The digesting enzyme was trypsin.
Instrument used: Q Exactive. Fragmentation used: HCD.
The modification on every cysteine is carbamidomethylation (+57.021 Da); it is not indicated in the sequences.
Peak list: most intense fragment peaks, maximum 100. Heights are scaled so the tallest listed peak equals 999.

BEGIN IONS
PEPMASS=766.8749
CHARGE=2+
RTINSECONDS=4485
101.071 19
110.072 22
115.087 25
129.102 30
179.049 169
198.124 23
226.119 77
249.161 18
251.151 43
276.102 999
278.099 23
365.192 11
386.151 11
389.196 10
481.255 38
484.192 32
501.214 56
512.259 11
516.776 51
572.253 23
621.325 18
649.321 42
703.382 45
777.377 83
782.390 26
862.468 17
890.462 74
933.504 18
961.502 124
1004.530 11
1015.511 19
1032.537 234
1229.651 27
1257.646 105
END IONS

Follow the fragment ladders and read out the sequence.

Neutral mass 1531.735 Da (precursor m/z 766.8749, 2+).

y series | from C-terminus | start H2O + H+ (19.018):
y1 179.049: +160.031 = C(+57.02)
y2 276.102: +97.053 = P
y4 501.214: +225.112 = maybe P + Q; order not shown
y5 572.253: +71.039 = A
What remains between the final y ion and the whole peptide (MH+)? 960.49 = a stretch of undetermined residues

Reading from the N-terminal end, the b series starts at a proton (1.007):
b2 251.151: +250.144 = maybe H + L/I; order not shown
b3 365.192: +114.041 = N
b4 512.259: +147.067 = F
b5 649.321: +137.062 = H
b6 777.377: +128.056 = Q
b7 890.462: +113.085 = L/I
b8 961.502: +71.040 = A
b9 1032.537: +71.035 = A
b11 1257.646: +225.109 = maybe P + Q; order not shown
From the last b ion up to MH+ less water: 257.09 = maybe C(+57.02) + P, or E + Q; order not shown

From these steps alone: <gap 250.144>NFHQLAA<gap 225.109>PC. Each L may be isoleucine.

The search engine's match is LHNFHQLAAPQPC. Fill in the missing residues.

250.144 Da is LH, whose residues add up to 250.143.
225.109 Da is PQ, whose residues add up to 225.111.
The whole peptide comes to 1531.735 Da, against 1531.735 measured.

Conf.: 99%
Fragment matches:
  179.05 y1+
  276.10 y2+
  501.21 y4+
  572.25 y5+
  251.15 b2+
  365.19 b3+
  512.26 b4+
  649.32 b5+
  777.38 b6+
  389.20 b6++
  890.46 b7+
  961.50 b8+
  481.26 b8++
  1032.54 b9+
  516.78 b9++
  1257.65 b11+
  386.15 y3-H2O+
  484.19 y4-NH3+
  1015.51 b9-NH3+
  621.33 a5+
  862.47 a7+
  933.50 a8+
  1229.65 a11+
  198.12 int. PQ-CO
  226.12 int. PQ
  101.07 Q immonium
  110.07 H immonium